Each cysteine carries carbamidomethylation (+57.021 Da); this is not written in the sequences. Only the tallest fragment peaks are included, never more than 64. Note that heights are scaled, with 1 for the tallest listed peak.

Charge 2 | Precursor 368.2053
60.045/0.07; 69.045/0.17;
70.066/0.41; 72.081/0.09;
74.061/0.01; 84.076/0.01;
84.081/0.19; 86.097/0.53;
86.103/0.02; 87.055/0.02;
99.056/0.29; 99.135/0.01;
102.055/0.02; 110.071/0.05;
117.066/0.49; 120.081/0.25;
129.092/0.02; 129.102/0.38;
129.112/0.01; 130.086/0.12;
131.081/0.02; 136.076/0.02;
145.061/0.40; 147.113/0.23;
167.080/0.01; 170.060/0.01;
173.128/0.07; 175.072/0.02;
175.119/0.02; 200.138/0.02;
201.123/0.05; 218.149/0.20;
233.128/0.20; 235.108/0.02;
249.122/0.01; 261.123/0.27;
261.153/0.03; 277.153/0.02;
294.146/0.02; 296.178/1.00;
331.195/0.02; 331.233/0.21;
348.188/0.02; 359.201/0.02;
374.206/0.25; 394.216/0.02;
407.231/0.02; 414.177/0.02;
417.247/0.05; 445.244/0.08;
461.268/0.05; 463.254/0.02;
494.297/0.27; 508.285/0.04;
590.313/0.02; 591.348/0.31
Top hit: GSPYLAK
Reliability: confident
Modifications: none
Elemental formula: C34H54N8O10
Calculated monoisotopic mass: 734.3963 Da
Error: -0.3 ppm
Intensity explained: 80%
Bonds covered: 5 of 6
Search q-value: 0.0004
Measured neutral mass: 734.396 Da
Annotation: 147.113 y1, 218.149 y2, 331.233 y3, 494.297 y4, 591.348 y5, 296.178 y5++, 145.061 b2, 129.102 y1-H2O, 130.086 y1-NH3, 200.138 y2-H2O, 201.123 y2-NH3, 117.066 a2, 359.201 precursor-H2O++, 233.128 internal PY-CO, 261.123 internal PY, 277.153 internal YL, 348.188 internal YLA, 374.206 internal PYL, 445.244 internal PYLA, 60.045 Imm-S, 70.066 Imm-P, 84.081 Imm-K-NH3, 86.097 Imm-L/I, 136.076 Imm-Y

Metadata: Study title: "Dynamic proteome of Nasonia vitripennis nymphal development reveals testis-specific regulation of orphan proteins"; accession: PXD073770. Sample: Nasonia vitripennis. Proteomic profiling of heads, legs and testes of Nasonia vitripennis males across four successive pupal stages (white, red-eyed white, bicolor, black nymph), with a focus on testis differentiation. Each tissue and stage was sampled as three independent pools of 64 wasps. The proteins had been digested by trypsin. The instrument was Q Exactive HF.